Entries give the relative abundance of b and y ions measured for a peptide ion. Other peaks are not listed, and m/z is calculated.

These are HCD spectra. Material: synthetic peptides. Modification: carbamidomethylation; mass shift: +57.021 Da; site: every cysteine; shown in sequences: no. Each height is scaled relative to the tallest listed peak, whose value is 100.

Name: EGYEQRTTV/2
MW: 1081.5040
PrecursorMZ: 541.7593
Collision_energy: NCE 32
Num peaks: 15
118.086 19 y_1
187.071 13 b_2
219.134 18 y_2
320.182 3 y_3
350.135 6 b_3
448.727 4 y_7²⁺
476.283 45 y_4
479.177 1 b_4
604.341 100 y_5
733.384 92 y_6
763.337 5 b_6
864.385 4 b_7
896.447 22 y_7
953.469 19 y_8
965.432 4 b_8

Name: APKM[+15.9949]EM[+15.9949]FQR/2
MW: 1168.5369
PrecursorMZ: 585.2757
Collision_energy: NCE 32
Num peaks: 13
169.097 24 b_2
175.119 22 y_1
297.192 18 b_3
303.178 5 y_2
444.228 5 b_4
450.246 9 y_3
501.231 49 y_7²⁺
549.757 100 y_8²⁺
573.270 4 b_5
597.281 12 y_4
720.305 2 b_6
726.324 24 y_5
1001.454 20 y_7

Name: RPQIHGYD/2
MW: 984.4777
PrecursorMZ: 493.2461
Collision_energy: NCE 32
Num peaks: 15
134.045 2 y_1
254.161 4 b_2
297.108 9 y_2
316.685 66 b_5²⁺
345.196 100 b_6²⁺
354.130 3 y_3
382.220 12 b_3
426.727 13 b_7²⁺
491.188 14 y_4
495.304 50 b_4
604.273 2 y_5
632.363 42 b_5
689.384 32 b_6
829.384 3 y_7
852.448 1 b_7

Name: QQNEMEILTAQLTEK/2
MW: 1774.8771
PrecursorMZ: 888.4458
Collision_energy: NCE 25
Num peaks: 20
147.113 9 y_1
257.124 26 b_2
276.155 9 y_2
371.167 3 b_3
377.203 21 y_3
490.287 15 y_4
500.210 4 b_4
618.346 21 y_5
631.250 4 b_5
689.383 34 y_6
760.293 3 b_6
790.430 71 y_7
824.417 9 y_14²⁺
873.377 4 b_7
903.515 100 y_8
1016.599 58 y_9
1145.641 57 y_10
1276.682 50 y_11
1405.724 17 y_12
1519.767 41 y_13

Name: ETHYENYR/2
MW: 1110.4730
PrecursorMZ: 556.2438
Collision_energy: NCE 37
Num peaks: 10
175.119 14 y_1
338.182 6 y_2
368.156 8 b_3
441.199 44 y_6²⁺
452.225 16 y_3
491.723 5 y_7²⁺
531.220 1 b_4
581.268 44 y_4
744.331 100 y_5
881.390 15 y_6

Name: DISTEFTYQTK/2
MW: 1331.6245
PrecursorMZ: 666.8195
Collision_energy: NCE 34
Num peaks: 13
147.113 30 y_1
229.118 100 b_2
248.160 42 y_2
316.150 19 b_3
320.669 2 y_5²⁺
376.219 36 y_3
417.198 2 b_4
539.282 44 y_4
640.330 42 y_5
787.398 50 y_6
916.441 27 y_7
1017.489 19 y_8
1104.521 48 y_9

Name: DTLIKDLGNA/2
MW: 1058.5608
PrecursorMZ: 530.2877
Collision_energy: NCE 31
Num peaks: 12
204.098 24 y_2
217.082 82 b_2
261.119 13 y_3
330.166 62 b_3
443.250 22 b_4
617.325 96 y_6
686.372 12 b_6
730.409 100 y_7
799.456 17 b_7
843.493 58 y_8
856.477 34 b_8
970.520 11 b_9

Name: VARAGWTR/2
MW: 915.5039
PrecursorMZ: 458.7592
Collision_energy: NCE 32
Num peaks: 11
171.113 49 b_2
175.119 100 y_1
327.214 21 b_3
373.706 9 y_6²⁺
409.225 15 y_7²⁺
455.272 10 b_5
462.246 8 y_3
519.267 28 y_4
590.305 68 y_5
641.352 33 b_6
742.399 26 b_7